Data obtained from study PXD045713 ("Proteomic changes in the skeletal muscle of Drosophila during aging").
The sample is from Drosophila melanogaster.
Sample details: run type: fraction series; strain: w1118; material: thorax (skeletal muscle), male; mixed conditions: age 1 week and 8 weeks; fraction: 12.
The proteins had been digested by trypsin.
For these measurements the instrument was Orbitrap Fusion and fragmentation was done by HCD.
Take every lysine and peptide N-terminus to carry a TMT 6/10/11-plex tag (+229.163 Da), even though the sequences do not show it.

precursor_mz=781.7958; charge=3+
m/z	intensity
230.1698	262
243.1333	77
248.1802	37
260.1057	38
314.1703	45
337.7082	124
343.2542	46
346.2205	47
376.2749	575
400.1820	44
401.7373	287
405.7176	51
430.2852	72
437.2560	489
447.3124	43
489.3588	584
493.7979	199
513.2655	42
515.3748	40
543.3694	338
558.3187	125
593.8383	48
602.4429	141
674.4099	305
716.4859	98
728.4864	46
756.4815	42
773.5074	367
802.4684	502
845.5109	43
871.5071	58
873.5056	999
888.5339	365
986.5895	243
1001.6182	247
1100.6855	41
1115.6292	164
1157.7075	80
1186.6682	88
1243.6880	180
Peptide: LSIMQAIEAGVLDGNLLK
Match probability: 99%
Competing matches: none in contention
Mods: only the fixed ones; Formula: C99[13C]8H185N23[15N]2O30S; Calculated mass: 2342.3649 Da; Error: +0.3 ppm; Share of listed intensity explained: 80%; Bond coverage: 17 of 17; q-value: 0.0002; Organism: Drosophila melanogaster; Observed mass: 2342.366 Da; Order not fixed by the main ion series: none
Peaks accounted for: tag ion (230.1698); int. IE (243.1333); int. MQ (260.1057); int. AIE (314.1703); b1 (343.2542); y1 (376.2749); int. LDGN (400.1820); b2 (430.2852); y2 (489.3588); a3 (515.3748); b3 (543.3694); y3 (602.4429); b4 (674.4099); y4 (716.4859); y5-NH3 (756.4815); y5 (773.5074); b5 (802.4684); a6 (845.5109); y6-NH3 (871.5071); b6 (873.5056); y6 (888.5339); b7 (986.5895); y7 (1001.6182); y8 (1100.6855); b8 (1115.6292); y9 (1157.7075); b9 (1186.6682); b10 (1243.6880)